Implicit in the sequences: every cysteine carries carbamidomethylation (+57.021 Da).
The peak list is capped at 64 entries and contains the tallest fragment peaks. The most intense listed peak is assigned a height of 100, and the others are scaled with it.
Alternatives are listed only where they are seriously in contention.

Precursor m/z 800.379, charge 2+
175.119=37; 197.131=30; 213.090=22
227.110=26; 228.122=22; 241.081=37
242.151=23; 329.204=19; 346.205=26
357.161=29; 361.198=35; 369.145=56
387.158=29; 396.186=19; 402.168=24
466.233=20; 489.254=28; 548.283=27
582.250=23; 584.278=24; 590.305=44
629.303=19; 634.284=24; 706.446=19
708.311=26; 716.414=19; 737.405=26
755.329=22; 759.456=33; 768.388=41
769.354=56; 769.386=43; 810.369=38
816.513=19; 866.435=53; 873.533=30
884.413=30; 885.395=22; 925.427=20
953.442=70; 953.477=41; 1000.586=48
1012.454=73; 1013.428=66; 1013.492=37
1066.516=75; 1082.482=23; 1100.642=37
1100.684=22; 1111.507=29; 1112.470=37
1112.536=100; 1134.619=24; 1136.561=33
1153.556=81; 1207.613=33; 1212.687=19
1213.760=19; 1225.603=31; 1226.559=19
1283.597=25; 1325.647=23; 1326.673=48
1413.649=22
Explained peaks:
mz,ion
175.119,y1
361.198,y2
489.254,y3
590.305,y4
629.303,b6-H2O
953.442,y7
1066.516,y8
1111.507,b10
1153.556,y9
Peptide: YGPESLSEFTQWR
Estimated confidence: very strong
Modifications: none; Chemical formula: C73H102N18O23; Theoretical neutral mass: 1598.7365 Da; Backbone bonds with an ion: 7 of 12; Taxon: Homo sapiens; Precursor neutral mass: 1598.743 Da; Residues whose order the peaks leave open: Y1-E4, S7-F9

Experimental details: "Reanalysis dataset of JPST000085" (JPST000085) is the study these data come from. Sample from Homo sapiens. The sample: strain: 585A1 induced pluripotent stem cell line; material: cells. Digest: trypsin. Acquisition was done on TripleTOF 5600.